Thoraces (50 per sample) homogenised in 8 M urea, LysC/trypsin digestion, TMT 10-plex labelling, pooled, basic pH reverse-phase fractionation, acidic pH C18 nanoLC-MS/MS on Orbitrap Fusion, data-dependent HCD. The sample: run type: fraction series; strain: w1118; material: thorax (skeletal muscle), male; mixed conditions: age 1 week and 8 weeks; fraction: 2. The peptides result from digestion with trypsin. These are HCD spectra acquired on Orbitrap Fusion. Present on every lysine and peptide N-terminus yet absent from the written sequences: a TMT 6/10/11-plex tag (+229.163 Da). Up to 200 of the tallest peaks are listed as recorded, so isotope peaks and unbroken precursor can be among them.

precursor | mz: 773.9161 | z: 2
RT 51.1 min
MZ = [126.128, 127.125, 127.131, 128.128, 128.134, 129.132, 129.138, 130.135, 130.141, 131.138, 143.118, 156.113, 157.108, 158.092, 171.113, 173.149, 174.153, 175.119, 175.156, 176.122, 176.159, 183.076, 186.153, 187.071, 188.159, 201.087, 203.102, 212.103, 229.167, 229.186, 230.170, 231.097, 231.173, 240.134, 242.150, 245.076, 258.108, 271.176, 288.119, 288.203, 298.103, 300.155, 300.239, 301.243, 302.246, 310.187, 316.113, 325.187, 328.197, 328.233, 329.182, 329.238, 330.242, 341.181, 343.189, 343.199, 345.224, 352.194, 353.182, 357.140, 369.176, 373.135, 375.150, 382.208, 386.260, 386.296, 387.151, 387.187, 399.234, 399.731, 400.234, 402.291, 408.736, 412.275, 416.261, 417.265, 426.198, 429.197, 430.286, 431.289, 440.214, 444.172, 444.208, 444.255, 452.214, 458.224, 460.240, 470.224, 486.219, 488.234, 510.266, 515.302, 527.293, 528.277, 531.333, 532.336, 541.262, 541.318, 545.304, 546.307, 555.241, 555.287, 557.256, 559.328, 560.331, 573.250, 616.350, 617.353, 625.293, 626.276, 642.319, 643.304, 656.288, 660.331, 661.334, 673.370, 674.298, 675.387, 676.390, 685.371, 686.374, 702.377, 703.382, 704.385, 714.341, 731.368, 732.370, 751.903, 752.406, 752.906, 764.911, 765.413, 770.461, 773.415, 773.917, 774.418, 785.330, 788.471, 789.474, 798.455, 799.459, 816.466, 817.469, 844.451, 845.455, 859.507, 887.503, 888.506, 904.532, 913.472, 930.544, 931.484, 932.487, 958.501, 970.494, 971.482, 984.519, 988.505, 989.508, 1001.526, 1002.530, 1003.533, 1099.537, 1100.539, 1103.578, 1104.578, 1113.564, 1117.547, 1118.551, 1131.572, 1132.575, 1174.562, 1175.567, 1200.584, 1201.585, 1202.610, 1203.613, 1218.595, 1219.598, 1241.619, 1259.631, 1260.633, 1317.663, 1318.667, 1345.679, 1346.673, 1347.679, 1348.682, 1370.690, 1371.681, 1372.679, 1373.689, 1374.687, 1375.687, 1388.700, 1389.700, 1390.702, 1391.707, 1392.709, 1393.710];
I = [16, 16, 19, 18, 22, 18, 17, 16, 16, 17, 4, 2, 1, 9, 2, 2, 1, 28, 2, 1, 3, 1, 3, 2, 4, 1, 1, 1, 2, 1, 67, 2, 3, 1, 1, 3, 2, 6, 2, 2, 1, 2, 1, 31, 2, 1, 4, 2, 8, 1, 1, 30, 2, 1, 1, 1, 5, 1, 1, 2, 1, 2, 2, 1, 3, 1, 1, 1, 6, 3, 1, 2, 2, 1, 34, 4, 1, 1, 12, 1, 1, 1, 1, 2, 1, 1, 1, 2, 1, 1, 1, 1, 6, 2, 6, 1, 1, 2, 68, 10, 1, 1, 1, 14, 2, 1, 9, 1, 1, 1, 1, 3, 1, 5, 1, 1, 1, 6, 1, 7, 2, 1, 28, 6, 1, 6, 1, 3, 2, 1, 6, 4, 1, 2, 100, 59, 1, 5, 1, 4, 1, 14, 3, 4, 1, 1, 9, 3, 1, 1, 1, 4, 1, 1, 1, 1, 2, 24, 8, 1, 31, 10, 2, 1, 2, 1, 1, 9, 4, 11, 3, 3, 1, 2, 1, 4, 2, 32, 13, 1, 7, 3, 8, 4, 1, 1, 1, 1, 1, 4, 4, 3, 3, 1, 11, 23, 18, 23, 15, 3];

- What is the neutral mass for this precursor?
  1545.818 Da, from (m/z − 1.00728) × 2.

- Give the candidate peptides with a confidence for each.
  VTEGSIADEAGLR, probability 99%

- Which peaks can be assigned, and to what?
  y1 175.12, y2 288.20, y3 345.22, y4 416.26, y5 545.30, y6 660.33, y7 731.37, y8 844.45, y9 931.48, y10 988.51, y11 1117.55, y12 1218.60, b1 329.24, b2 430.29, b3 559.33, b4 616.35, b5 703.38, b6 816.47, b7 887.50, b8 1002.53, b9 1131.57, b10 1202.61, b11 1259.63, y1-H2O 157.11, y1-NH3 158.09, y2-NH3 271.18, y3-NH3 328.20, y4-NH3 399.23, y5-H2O 527.29, y5-NH3 528.28, y6-H2O 642.32, y6-NH3 643.30, y7-NH3 714.34, y9-H2O 913.47, y10-H2O 970.49, y10-NH3 971.48, y11-H2O 1099.54, y12-H2O 1200.58, b2-H2O 412.28, b3-H2O 541.32, b5-H2O 685.37, b6-H2O 798.46, b8-H2O 984.52, b9-H2O 1113.56, b11-H2O 1241.62, a1 301.24, a2 402.29, a3 531.33, a5 675.39, a6 788.47, a7 859.51, a9 1103.58, precursor-H2O^2 764.91, precursor^2 773.92, int GL-CO 143.12, int GL 171.11, int EA-H2O 183.08, int EG 187.07, int EA 201.09, int TE-CO 203.10, int TE 231.10, int AGL 242.15, int DE 245.08, int EAG 258.11, int TEG 288.12, int ADE-H2O 298.10, int IAD 300.16, int ADE 316.11, int GSIA 329.18, int DEAG 373.14, int TEGS 375.15, int ADEA 387.15, int EGSI 387.19, int IADE 429.20, cleaved tag 230.17, reporter 126.13, reporter 127.13, reporter 127.13, reporter 128.13, reporter 128.13, reporter 129.13, reporter 129.14, reporter 130.14, reporter 130.14, reporter 131.14, y1 13C 176.12, cleaved tag 13C 231.17, a1 13C 302.25, b1 13C 330.24, y4-NH3 13C 400.23, y4 13C 417.27, b2 13C 431.29, a3 13C 532.34, y5 13C 546.31, b3 13C 560.33, b4 13C 617.35, y6 13C 661.33, a5 13C 676.39, b5-H2O 13C 686.37, b5 13C 704.39, y7 13C 732.37, precursor-H2O^2 13C 765.41, precursor^2 13C 774.42, a6 13C 789.47, b6-H2O 13C 799.46, b6 13C 817.47, y8 13C 845.46, b7 13C 888.51, y9 13C 932.49, y10 13C 989.51, b8 13C 1003.53, y11-H2O 13C 1100.54, a9 13C 1104.58, y11 13C 1118.55, b9 13C 1132.58, y12-H2O 13C 1201.59, b10 13C 1203.61, y12 13C 1219.60, b11 13C 1260.63

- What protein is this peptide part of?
  Z band alternatively spliced PDZ-motif protein 67, isoform G (Zasp67, Q9VT49), residues 34 to 46.

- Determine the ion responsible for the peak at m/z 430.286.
  The signal at m/z 430.286 is annotated b2: the first 2 residues (VT), charge 1+.

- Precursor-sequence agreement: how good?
  Theoretical m/z 773.9173; mass error -1.6 ppm.